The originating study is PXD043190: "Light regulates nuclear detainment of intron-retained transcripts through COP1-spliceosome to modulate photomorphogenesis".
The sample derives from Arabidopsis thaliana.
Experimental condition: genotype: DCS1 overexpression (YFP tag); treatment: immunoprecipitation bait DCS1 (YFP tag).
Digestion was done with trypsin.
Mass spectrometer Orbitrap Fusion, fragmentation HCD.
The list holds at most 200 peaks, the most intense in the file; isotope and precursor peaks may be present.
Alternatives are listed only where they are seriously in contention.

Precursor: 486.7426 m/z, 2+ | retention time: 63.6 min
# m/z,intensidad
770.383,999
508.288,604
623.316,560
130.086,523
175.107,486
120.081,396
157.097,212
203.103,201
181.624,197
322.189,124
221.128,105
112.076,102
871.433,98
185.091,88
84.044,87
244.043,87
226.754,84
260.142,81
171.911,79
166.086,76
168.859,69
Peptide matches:
* TTFDSVFR (confidence 99%)
Theoretical neutral mass: 971.4712 Da
Mass error: -0.6 ppm
Explained intensity: 68%
Backbone bonds with an ion: 5 of 7
Residues whose order the peaks leave open: S5-V6, F7-R8
Identified fragments:
770.383  y6+
508.288  y4+
623.316  y5+
175.107  a2+
120.081  imm F
203.103  b2+
322.189  y2+
871.433  y7+
185.091  b2-H2O+